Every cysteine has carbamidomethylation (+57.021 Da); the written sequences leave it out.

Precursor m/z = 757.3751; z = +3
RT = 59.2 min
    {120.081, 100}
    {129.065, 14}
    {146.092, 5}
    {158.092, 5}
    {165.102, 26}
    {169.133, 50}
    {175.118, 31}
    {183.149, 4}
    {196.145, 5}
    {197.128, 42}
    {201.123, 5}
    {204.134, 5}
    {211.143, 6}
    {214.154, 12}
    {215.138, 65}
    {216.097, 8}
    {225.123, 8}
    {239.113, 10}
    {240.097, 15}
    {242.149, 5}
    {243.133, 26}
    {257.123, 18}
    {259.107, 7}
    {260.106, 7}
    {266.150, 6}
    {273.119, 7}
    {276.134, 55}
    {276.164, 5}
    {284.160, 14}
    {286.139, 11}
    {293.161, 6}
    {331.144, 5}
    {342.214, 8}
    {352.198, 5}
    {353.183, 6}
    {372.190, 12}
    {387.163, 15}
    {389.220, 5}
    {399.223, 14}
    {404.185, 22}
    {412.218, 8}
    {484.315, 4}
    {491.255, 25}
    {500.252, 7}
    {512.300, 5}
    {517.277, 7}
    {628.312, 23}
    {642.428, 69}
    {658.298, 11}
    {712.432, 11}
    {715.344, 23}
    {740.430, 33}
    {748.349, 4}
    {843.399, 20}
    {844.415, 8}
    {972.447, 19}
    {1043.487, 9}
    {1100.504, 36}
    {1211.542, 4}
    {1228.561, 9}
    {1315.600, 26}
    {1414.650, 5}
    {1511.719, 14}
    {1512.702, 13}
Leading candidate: EIFQQLPVSQGAEQSHSQTR [99%]
Monoisotopic mass: 2269.1087 Da; Mass error: -2.3 ppm; Matched intensity: 69%; Backbone bonds with an ion: 14 of 19; Source protein: 2-oxoglutarate dehydrogenase E1 component (sucA, B4ESQ9); Taxon: Proteus mirabilis; Measured neutral mass: 2269.103 Da; Order not shown by the fragments: E1-I2, F3-L6, S17-Q18
Assigned peaks: 120.08 immonium F, 129.07 GA internal, 158.09 y1-17, 169.13 PV-28 internal, 175.12 y1, 183.15 LP-28 internal, 197.13 PV internal, 211.14 LP internal, 214.15 QL-28 internal, 215.14 a2, 216.10 SQ internal, 225.12 b2-18, 242.15 QL internal, 243.13 b2, 257.12 QQ internal, 266.15 PVS-18 internal, 273.12 SQG internal, 276.13 FQ internal, 276.16 y2, 284.16 PVS internal, 372.19 b3-18, 412.22 PVSQ internal, 491.26 y4, 500.25 b4-18, 517.28 IFQQ internal, 628.31 y5, 658.30 y12^2+, 715.34 y6, 843.40 y7, 972.45 y8, 1043.49 y9, 1100.50 y10, 1211.54 y11-17, 1228.56 y11, 1315.60 y12, 1414.65 y13, 1511.72 y14

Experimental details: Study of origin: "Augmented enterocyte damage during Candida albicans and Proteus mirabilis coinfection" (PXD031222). The study covers Candida albicans and Proteus mirabilis HI4320. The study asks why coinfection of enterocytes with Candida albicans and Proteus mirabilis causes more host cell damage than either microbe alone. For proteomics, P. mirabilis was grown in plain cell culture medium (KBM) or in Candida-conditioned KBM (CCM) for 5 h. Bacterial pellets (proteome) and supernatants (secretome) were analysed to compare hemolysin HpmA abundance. Experimental condition: strain: HI4320; medium: KBM cell culture medium; treatment: none (unconditioned medium); time: 5 h. Digestion protease: trypsin. Spectra were acquired on Q Exactive HF.